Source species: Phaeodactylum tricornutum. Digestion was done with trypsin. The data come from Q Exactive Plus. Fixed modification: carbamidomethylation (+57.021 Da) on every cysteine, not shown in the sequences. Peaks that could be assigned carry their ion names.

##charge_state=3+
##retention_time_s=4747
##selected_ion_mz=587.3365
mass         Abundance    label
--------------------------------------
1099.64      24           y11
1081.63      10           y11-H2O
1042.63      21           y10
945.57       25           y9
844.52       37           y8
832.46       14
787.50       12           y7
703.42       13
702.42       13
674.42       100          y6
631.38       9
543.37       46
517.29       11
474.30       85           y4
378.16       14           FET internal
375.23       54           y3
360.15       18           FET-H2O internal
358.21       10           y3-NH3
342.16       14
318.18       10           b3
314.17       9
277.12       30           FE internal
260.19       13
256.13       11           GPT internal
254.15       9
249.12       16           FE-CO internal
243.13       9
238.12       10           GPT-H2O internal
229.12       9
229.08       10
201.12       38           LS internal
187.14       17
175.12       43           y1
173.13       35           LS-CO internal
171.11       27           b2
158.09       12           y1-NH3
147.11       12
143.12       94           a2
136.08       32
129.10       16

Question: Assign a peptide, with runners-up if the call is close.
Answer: GIFETLGPTGLSLVSLR, probability 99%

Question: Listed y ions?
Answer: y1, y3, y4, y6, y7, y8, y9, y10 and y11.

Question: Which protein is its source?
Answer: NADH-ubiquinone oxidoreductase chain 5 (nad5, F1DGQ5), residues 592 to 608.

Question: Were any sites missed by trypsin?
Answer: No site was missed.

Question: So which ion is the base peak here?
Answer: That peak, m/z 674.42, is y6: the last 6 residues (SLVSLR), charge 1+.